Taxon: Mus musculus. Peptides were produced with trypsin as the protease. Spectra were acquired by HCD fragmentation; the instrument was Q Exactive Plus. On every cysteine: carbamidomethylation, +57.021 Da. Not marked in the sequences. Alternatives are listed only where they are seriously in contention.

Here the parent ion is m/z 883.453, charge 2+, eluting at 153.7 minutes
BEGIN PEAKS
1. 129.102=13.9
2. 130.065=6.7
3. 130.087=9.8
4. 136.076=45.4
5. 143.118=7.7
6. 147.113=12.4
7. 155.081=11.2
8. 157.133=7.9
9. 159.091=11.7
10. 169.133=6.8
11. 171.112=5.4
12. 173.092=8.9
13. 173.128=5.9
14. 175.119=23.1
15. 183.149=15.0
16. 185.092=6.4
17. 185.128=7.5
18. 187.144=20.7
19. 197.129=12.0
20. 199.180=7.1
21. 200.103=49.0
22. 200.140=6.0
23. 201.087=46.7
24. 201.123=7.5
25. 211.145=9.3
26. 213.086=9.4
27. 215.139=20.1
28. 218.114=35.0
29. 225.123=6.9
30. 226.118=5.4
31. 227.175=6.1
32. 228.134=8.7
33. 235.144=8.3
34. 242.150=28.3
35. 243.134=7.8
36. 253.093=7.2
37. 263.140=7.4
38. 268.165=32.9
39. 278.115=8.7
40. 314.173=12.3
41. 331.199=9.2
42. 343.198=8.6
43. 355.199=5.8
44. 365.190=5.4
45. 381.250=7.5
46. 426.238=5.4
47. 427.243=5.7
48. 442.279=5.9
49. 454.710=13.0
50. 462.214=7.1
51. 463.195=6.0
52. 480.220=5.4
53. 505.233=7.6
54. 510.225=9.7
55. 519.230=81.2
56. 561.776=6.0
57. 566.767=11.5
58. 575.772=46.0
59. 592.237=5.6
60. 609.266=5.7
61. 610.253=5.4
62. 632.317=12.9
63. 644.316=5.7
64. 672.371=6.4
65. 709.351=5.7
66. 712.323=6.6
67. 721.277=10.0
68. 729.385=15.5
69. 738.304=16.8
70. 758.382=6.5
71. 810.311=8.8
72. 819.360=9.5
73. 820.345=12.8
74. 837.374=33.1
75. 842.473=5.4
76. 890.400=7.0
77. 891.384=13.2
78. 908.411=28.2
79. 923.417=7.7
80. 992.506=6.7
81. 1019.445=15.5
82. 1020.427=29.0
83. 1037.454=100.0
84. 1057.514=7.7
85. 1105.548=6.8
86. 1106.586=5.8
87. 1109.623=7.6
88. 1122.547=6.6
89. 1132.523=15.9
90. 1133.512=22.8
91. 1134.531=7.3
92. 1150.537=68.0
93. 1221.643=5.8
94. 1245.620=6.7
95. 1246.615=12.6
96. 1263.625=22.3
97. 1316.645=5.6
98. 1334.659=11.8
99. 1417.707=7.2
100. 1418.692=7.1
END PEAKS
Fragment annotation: internal VA-28 at 143.12 | internal AT-18 at 155.08 | internal LA-28 at 157.13 | internal VA at 171.11 | internal AT at 173.09 | internal LA at 185.13 | internal TL-28 at 187.14 | internal TL-18 at 197.13 | internal LL-28 at 199.18 | y2-18 at 200.10 | a2 at 200.14 | y2-17 at 201.09 | internal TL at 215.14 | y2 at 218.11 | internal EL-18 at 225.12 | internal LL at 227.18 | b2 at 228.13 | internal LQ at 242.15 | internal EL at 243.13 | internal HD at 253.09 | y3-17 at 314.17 | y3 at 331.20 | internal TLQ at 343.20 | b3 at 365.19 | b8^2 at 454.71 | b4-18 at 462.21 | b4-17 at 463.20 | b4 at 480.22 | b9-18^2 at 510.23 | b9^2 at 519.23 | b10-18^2 at 566.77 | b10^2 at 575.77 | b5-17 at 592.24 | b5 at 609.27 | b11^2 at 632.32 | b13-18^2 at 709.35 | b6-17 at 721.28 | b6 at 738.30 | b7-18 at 819.36 | b7-17 at 820.35 | b7 at 837.37 | b8-18 at 890.40 | b8-17 at 891.38 | b8 at 908.41 | b9-18 at 1019.45 | b9-17 at 1020.43 | b9 at 1037.45 | a10 at 1122.55 | b10-18 at 1132.52 | b10-17 at 1133.51 | b10 at 1150.54 | b11-18 at 1245.62 | b11 at 1263.63 | b12-18 at 1316.65 | b12 at 1334.66 | b13-18 at 1417.71 | b13-17 at 1418.69
Peptide matches:
1) QVHDEEVAELLATLQA (confident, 99%)
Modified residues: none
Elemental formula: C76H124N20O28
Monoisotopic mass: 1764.8894 Da
Bond coverage: 13 of 15
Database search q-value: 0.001
Source protein: Alpha-internexin (Ina, P46660)
Cleavage: one end was not made by the enzyme
Order taken from the database: Q1-V2, Q15-A16